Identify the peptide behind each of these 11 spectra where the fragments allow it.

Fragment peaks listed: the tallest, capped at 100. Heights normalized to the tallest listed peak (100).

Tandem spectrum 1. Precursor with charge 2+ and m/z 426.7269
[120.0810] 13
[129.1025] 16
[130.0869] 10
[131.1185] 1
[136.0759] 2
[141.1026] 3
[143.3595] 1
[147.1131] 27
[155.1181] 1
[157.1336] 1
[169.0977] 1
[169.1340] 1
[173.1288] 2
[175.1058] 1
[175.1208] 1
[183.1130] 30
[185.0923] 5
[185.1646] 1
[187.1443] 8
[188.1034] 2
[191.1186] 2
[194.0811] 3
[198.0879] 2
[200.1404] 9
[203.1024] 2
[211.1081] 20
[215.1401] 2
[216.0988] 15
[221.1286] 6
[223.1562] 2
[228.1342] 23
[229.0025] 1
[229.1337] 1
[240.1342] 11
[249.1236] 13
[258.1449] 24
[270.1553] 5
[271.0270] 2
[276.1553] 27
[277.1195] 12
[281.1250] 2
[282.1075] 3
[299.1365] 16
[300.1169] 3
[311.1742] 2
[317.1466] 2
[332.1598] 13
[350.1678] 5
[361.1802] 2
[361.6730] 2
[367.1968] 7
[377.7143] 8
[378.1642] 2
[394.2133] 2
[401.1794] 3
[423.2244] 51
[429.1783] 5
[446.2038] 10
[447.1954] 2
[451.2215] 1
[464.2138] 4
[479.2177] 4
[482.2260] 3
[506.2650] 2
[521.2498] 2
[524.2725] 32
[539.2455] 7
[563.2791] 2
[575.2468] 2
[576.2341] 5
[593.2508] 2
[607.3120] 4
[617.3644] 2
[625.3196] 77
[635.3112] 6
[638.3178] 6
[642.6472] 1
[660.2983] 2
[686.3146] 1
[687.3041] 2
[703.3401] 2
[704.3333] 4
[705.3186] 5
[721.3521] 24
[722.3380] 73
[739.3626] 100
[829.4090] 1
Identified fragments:
y1	147.1131
y2	276.1553
y3	423.2244
y4	524.2725
y5	625.3196
y6	739.3626
b2	228.1342
y1-18	129.1025
y1-17	130.0869
y2-18	258.1449
y4-18	506.2650
y5-18	607.3120
y6-18	721.3521
y6-17	722.3380
y6-18^2+	361.1802
y6-17^2+	361.6730
b2-17	211.1081
b3-18	311.1742
a2	200.1404
TT-28 internal	175.1058
TT-18 internal	185.0923
NT-28 internal	188.1034
NT-18 internal	198.0879
TT internal	203.1024
NT internal	216.0988
TF-28 internal	221.1286
TF internal	249.1236
FE internal	277.1195
NTT-18 internal	299.1365
NTT internal	317.1466
TFE internal	378.1642
NTTF internal	464.2138
TTFE internal	479.2177
imm. F	120.0810
Possible peptides:
1. LNTTFEK (confidence 98%)
Mass error: +0.4 ppm
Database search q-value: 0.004

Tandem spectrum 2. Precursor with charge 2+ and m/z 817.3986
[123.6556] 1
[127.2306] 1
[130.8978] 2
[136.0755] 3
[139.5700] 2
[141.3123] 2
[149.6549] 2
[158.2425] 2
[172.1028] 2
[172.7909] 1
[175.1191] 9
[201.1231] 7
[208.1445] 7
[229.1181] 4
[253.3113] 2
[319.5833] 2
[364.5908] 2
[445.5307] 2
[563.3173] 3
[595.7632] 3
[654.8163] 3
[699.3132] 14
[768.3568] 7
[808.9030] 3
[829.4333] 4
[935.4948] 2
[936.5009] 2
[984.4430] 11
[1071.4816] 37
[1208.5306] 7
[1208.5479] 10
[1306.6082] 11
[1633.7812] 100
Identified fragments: none made
Possible peptides: unidentified

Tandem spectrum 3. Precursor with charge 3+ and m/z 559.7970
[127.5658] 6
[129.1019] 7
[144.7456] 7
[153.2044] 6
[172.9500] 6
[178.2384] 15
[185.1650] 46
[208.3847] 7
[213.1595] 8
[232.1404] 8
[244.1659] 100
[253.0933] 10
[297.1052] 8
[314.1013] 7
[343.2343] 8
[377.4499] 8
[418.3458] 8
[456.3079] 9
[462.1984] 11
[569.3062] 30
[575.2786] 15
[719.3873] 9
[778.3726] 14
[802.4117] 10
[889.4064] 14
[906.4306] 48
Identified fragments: none made
Possible peptides: unassigned

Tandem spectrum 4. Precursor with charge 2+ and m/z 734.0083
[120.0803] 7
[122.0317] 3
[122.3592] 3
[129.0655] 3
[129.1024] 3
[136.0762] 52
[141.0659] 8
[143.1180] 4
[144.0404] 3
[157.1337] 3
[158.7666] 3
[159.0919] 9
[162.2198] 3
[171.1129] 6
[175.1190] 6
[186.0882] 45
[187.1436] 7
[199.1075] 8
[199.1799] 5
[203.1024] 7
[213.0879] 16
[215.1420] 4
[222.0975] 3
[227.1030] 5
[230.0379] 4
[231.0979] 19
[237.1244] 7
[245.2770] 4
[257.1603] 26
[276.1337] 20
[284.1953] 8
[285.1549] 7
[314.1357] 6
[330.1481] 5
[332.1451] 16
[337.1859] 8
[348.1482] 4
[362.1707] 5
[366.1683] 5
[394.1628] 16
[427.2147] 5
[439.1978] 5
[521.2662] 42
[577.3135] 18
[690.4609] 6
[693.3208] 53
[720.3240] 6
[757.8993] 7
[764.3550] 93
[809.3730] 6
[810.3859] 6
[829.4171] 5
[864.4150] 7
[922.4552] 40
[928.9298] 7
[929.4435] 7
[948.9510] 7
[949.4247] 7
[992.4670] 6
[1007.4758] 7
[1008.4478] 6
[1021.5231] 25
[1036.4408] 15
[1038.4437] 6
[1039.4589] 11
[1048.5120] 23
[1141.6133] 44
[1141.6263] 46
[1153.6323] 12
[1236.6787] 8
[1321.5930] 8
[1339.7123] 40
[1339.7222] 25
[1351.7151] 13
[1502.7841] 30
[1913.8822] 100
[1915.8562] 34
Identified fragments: none made
Possible peptides: no reliable match

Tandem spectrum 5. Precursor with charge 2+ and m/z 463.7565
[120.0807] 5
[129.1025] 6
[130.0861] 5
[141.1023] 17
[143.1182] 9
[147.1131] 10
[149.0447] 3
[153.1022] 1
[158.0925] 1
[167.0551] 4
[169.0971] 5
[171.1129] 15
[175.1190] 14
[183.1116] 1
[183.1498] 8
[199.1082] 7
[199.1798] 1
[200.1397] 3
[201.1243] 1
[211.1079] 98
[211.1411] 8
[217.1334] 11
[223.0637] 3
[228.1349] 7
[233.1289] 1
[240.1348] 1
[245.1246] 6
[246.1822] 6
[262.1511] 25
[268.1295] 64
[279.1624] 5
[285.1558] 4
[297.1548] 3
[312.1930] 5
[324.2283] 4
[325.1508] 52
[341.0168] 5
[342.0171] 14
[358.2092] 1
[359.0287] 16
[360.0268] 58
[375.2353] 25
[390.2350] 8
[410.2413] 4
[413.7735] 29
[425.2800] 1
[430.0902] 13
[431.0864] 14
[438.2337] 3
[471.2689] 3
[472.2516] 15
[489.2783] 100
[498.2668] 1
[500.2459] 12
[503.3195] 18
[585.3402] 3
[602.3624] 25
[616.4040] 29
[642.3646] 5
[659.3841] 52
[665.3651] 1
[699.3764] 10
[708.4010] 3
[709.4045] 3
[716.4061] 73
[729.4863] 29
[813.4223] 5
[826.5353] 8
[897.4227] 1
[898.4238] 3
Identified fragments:
y1	175.1190
y3	375.2353
y4	489.2783
y5	602.3624
y6	716.4061
b2	211.1079
b3	325.1508
b4	438.2337
y1-17	158.0925
y3-17	358.2092
y4-18	471.2689
y4-17	472.2516
y5-17	585.3402
y6-17	699.3764
a2	183.1116
a3	297.1548
a4	410.2413
NL-28 internal	200.1397
SI internal	201.1243
NL internal	228.1349
Possible peptides:
1. [-17.0265]-QVNLNSIR (confidence 50%)

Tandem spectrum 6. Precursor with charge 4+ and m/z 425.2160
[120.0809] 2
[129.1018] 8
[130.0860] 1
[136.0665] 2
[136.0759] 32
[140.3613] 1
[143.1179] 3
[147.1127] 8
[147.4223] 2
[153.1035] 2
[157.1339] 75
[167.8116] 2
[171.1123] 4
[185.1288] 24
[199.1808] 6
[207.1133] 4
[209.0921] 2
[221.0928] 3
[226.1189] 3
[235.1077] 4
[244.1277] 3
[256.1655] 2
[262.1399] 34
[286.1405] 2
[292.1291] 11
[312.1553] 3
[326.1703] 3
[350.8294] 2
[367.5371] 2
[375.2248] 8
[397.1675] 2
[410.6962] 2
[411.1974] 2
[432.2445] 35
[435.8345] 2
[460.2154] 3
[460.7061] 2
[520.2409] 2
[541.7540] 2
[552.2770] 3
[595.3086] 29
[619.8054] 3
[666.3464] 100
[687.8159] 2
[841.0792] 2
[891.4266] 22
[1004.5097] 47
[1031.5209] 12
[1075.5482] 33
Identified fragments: none made
Possible peptides: not identified

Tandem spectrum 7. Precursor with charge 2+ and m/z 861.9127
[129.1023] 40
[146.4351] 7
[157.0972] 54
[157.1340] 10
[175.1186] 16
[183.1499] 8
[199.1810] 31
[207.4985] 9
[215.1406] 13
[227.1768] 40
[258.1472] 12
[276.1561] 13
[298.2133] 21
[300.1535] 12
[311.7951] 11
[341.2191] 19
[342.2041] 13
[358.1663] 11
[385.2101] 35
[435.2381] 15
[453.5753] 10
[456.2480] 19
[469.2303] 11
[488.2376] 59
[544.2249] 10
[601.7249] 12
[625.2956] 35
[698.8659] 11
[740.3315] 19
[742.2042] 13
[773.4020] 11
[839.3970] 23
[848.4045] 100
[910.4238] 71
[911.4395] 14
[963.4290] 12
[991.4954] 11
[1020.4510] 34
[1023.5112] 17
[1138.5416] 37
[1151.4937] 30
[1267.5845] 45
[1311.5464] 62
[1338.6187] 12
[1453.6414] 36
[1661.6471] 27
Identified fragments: none made
Possible peptides: no reliable match

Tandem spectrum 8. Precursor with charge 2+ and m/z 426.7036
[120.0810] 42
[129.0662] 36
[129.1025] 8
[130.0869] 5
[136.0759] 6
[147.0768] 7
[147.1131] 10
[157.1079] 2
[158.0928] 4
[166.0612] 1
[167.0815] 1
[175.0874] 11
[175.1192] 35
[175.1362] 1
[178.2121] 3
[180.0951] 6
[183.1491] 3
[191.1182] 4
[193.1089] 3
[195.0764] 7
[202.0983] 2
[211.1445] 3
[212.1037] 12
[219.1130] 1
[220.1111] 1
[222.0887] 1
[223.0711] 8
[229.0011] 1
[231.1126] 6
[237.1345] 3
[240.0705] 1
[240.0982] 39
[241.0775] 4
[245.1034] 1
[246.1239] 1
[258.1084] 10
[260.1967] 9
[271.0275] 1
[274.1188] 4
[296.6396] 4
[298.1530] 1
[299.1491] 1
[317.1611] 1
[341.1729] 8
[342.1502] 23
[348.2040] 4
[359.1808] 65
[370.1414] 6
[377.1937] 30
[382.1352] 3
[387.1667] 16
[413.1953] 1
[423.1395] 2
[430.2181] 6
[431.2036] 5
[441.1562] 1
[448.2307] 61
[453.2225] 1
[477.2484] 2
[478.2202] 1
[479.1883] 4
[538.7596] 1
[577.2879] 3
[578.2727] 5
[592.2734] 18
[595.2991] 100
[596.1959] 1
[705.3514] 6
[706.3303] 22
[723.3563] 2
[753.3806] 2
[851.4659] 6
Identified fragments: none made
Possible peptides: unassigned

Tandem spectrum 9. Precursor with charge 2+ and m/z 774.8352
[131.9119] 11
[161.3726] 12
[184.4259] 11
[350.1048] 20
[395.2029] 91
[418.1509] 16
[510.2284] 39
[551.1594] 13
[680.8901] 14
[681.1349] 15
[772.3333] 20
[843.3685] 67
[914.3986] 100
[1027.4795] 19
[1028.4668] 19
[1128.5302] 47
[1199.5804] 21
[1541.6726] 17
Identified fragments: none made
Possible peptides: unassigned

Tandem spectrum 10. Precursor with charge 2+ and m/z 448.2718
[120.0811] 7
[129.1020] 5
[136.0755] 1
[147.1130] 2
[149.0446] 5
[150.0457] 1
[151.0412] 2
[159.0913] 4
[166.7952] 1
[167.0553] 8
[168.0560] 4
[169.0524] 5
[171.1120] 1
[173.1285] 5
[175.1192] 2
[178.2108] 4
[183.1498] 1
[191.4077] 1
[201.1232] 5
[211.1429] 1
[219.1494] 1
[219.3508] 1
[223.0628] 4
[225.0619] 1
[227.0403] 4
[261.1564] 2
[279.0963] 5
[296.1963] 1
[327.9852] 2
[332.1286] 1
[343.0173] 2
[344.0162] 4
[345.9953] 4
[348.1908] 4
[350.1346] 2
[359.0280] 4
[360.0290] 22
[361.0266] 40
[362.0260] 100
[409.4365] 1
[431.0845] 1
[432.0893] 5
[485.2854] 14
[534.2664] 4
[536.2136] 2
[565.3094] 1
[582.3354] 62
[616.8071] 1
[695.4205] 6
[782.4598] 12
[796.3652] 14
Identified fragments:
y1	175.1192
y4	485.2854
y5	582.3354
y6	695.4205
y7	782.4598
b2	201.1232
y5-17	565.3094
b3-18	296.1963
a2	173.1285
Possible peptides:
1. LSLPPNVR (confidence 85%)
Mass error: +0.4 ppm
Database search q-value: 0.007

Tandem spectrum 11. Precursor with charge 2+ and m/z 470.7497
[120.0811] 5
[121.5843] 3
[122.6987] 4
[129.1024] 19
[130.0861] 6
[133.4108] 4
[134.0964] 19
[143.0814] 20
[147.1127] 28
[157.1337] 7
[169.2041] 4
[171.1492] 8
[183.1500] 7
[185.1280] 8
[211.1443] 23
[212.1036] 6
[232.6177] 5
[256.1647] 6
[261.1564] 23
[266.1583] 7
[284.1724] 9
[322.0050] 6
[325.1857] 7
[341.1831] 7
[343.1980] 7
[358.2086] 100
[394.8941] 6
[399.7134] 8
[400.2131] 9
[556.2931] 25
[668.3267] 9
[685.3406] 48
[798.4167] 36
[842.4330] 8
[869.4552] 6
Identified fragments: none made
Possible peptides: none found

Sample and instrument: The study's record names Spodoptera frugiperda and Trichoplusia ni. Digestion of the proteins employed trypsin. Multiply charged fragments may be listed at their singly charged m/z, since the data were charge-deconvoluted.